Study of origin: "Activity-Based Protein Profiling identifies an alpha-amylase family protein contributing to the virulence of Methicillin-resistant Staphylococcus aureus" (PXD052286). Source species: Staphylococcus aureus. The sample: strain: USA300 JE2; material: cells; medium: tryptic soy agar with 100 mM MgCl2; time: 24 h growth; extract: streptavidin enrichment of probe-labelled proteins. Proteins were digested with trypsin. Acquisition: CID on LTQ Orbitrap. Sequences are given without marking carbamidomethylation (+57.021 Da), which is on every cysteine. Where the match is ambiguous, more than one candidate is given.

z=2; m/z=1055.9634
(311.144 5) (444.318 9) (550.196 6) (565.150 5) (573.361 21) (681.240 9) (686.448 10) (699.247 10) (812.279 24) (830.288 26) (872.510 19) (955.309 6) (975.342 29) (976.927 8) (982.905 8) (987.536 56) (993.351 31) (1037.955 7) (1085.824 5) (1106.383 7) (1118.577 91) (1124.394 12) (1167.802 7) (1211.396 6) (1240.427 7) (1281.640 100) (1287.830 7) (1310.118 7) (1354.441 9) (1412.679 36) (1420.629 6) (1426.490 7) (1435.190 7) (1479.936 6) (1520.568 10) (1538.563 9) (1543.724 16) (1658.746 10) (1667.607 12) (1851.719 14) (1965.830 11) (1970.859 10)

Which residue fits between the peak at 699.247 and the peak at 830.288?
Here the gap is 131.041, a match for methionine (M) with its residue mass of 131.040.

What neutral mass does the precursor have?
Applying (m/z − 1.00728) × 2 yields 2109.912 Da.

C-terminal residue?
K (lysine).

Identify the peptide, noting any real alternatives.
  GTYMDMMYMDDAIEAIIK (99%)

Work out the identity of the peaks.
y4+ = 444.318, y5+ = 573.361, y6+ = 686.448, y8+ = 872.510, y9+ = 987.536, y10+ = 1118.577, y11+ = 1281.640, y12+ = 1412.679, y13+ = 1543.724, y14+ = 1658.746, y16++ = 976.927, b6+ = 699.247, b7+ = 830.288, b8+ = 993.351, b9+ = 1124.394, b11+ = 1354.441, b13+ = 1538.563, b14+ = 1667.607, b16+ = 1851.719, b5-H2O+ = 550.196, b6-H2O+ = 681.240, b7-H2O+ = 812.279, b8-H2O+ = 975.342, b9-H2O+ = 1106.383, b13-H2O+ = 1520.568

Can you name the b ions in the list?
b6, b7, b8, b9, b11, b13, b14 and b16.

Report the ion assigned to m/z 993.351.
Identity of m/z 993.351: b8+ - the first 8 residues (GTYMDMMY), charge 1+.

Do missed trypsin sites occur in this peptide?
There are none.